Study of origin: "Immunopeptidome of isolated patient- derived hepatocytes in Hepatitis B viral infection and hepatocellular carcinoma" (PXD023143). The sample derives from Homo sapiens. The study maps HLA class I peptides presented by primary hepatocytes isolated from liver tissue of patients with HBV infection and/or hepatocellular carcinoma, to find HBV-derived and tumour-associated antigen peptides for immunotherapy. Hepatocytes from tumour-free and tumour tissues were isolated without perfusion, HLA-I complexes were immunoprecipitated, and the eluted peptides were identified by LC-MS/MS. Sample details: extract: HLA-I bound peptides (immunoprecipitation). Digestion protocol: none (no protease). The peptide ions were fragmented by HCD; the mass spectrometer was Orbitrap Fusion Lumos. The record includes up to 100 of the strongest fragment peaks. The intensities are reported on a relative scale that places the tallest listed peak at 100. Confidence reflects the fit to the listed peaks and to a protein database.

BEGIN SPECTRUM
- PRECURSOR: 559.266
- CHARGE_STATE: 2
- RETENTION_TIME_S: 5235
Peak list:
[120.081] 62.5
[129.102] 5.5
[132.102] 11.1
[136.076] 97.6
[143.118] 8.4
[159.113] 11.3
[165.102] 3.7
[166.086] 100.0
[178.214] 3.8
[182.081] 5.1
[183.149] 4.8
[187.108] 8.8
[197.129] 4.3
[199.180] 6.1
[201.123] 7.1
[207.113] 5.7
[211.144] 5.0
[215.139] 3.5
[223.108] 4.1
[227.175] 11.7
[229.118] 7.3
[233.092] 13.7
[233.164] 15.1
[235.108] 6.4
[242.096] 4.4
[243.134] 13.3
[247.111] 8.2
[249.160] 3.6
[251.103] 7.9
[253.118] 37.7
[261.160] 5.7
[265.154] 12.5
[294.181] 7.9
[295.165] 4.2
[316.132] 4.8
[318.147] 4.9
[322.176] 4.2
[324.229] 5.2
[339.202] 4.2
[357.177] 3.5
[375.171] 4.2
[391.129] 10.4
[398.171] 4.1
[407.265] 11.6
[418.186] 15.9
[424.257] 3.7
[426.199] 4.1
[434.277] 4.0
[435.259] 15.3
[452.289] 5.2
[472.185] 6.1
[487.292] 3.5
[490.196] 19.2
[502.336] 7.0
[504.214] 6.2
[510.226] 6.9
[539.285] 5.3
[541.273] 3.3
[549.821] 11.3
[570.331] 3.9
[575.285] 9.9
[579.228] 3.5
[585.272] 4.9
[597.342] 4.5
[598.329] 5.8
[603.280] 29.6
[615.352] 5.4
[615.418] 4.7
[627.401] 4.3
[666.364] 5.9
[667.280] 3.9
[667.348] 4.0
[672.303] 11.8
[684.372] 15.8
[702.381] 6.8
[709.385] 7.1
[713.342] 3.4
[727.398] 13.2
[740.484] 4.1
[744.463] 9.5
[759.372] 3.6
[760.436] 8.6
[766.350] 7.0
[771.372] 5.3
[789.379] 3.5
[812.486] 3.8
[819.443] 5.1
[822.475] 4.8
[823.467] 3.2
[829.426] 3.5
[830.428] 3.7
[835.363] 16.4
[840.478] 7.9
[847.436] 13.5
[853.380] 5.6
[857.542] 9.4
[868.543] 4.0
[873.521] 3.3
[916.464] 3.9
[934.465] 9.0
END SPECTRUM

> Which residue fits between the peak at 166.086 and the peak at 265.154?
The distance between the peaks is 99.068, which fits the residue mass of valine (V), 99.068.

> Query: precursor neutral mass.
It comes to 1116.517 Da, via (m/z − 1.00728) × 2.

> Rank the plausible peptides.
1. VM[Oxidation]AGDIYSVF (very strong, 99%)

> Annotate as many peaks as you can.
120.081 immonium F
136.076 immonium Y
166.086 y1
247.111 b2
265.154 y2
318.147 b3
357.177 int(AGDI)
375.171 b4
391.129 int(M[Oxidation]AGD)
426.199 b5-CH4SO
472.185 b5-H2O
490.196 b5
539.285 b6-CH4SO
575.285 a6
585.272 b6-H2O
603.280 b6
766.350 b7
789.379 b8-CH4SO
835.363 b8-H2O
853.380 b8
Probable co-eluting peptide: QPILYSYSF/2 at m/z 559.28, with y2 253.118, b3 339.202, b4 452.289, b5 615.352, b6 702.381